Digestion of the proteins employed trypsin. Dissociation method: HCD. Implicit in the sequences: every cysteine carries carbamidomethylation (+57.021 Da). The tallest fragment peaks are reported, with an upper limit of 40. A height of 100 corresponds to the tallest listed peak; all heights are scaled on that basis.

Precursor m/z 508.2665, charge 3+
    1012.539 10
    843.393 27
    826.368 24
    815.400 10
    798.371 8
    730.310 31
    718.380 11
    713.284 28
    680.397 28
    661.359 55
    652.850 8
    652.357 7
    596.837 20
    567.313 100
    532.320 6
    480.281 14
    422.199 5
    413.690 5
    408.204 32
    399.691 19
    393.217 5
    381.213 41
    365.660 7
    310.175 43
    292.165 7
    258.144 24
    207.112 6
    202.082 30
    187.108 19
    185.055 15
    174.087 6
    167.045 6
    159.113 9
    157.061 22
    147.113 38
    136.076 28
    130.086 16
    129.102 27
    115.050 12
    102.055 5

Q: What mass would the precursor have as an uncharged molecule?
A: 1521.778 Da, where the mass equals 3 times (m/z − 1.00728).

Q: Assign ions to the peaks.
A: 147.113 -> y1, 310.175 -> y2, 381.213 -> y3, 480.281 -> y4, 567.313 -> y5, 680.397 -> y6, 532.320 -> y9++, 596.837 -> y10++, 661.359 -> y11++, 718.380 -> y12++, 202.082 -> b2, 730.310 -> b6, 365.660 -> b6++, 843.393 -> b7, 422.199 -> b7++, 129.102 -> y1-H2O, 130.086 -> y1-NH3, 292.165 -> y2-H2O, 652.357 -> y11-H2O++, 652.850 -> y11-NH3++, 185.055 -> b2-NH3, 713.284 -> b6-NH3, 826.368 -> b7-NH3, 413.690 -> b7-NH3++, 174.087 -> a2, 815.400 -> a7, 159.113 -> int(SV-CO), 187.108 -> int(SV), 258.144 -> int(SVA), 102.055 -> immonium E, 136.076 -> immonium Y

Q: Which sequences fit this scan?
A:
  SNEERNLLSVAYK (firm, 99%)

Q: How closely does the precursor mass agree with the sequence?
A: The m/z calculates to 508.2669, so the error is -0.7 ppm.

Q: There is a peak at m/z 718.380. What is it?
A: m/z 718.380 = y12++; the last 12 residues (NEERNLLSVAYK), charge 2+.

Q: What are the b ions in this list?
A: b2, b6 and b7.

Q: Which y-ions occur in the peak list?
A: y1, y2, y3, y4, y5, y6, y9, y10, y11 and y12.